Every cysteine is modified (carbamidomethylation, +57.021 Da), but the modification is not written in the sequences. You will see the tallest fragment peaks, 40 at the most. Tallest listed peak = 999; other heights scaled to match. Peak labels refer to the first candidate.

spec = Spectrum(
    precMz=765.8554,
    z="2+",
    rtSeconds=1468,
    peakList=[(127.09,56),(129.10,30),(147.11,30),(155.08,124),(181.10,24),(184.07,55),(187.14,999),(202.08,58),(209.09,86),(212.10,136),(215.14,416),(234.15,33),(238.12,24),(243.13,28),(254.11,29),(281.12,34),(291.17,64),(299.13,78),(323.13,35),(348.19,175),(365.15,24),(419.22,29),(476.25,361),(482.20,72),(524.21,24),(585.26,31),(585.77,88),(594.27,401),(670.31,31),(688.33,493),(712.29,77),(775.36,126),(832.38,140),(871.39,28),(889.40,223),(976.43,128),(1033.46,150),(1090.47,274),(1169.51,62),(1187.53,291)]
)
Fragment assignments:
147.11 y1
234.15 y2
291.17 y3
348.19 y4
419.22 y5
476.25 y6
688.33 y8
775.36 y9
832.38 y10
889.40 y11
976.43 y12
1033.46 y13
1090.47 y14
1187.53 y15
594.27 y15^2
215.14 b2
129.10 y1-18
670.31 y8-18
871.39 y11-18
1169.51 y15-18
585.26 y15-18^2
187.14 a2
127.09 int. PG-28
155.08 int. PG
184.07 int. GGS-18
202.08 int. GGS
212.10 int. PGG
243.13 int. LE
299.13 int. PGGS
Peptide call: TLEPGGSGGSPDGAGGSK (confidence 0.99)
Mods: none
Chemical formula: C61H99N19O27
Monoisotopic mass: 1529.6958 Da
Error: +0.3 ppm
Bonds covered: 15 of 17
Protein match: Serine/threonine-protein phosphatase 1 regulatory subunit 10 (PPP1R10, Q96QC0)
Protein positions: 536-553
Organism: Homo sapiens
Neutral mass: 1529.696 Da
Residues whose order the peaks leave open: T1-L2, P11-D12

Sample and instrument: The sample was prepared from Homo sapiens. The study develops a proteomic method to map SUMO2 modification sites on a proteome-wide scale. Human cells expressing 6His-tagged SUMO2 with a T90K mutation were used; SUMO2-conjugated proteins were purified and digested, and diGly-lysine remnant peptides were immunoprecipitated and analysed by LC-MS/MS, with heat shock among the conditions. Experimental condition: material: cells; method: Q Exactive LC-MS/MS. Dissociation method: HCD.